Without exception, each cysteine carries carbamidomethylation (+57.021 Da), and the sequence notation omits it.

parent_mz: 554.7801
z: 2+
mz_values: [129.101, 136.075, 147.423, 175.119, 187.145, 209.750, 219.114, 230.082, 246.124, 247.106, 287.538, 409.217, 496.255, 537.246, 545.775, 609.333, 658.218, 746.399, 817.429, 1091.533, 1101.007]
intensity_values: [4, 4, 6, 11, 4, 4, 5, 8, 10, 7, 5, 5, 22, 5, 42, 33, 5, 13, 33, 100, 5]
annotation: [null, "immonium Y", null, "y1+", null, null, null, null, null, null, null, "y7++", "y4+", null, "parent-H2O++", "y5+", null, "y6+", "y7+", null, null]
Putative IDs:
#1 QYAHIYSAR (secure, 99%)
Precursor error: -0.4 ppm
Bonds covered: 5 of 8
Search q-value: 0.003
Observed mass: 1107.546 Da

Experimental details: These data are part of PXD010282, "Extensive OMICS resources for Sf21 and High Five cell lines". The study's record names Spodoptera frugiperda and Trichoplusia ni. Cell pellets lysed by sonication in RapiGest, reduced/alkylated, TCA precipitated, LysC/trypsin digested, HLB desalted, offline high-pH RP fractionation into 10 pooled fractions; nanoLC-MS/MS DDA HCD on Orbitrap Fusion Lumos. Protease: trypsin. Fragment m/z values are singly charged equivalents where a charge could be assigned, and as recorded otherwise.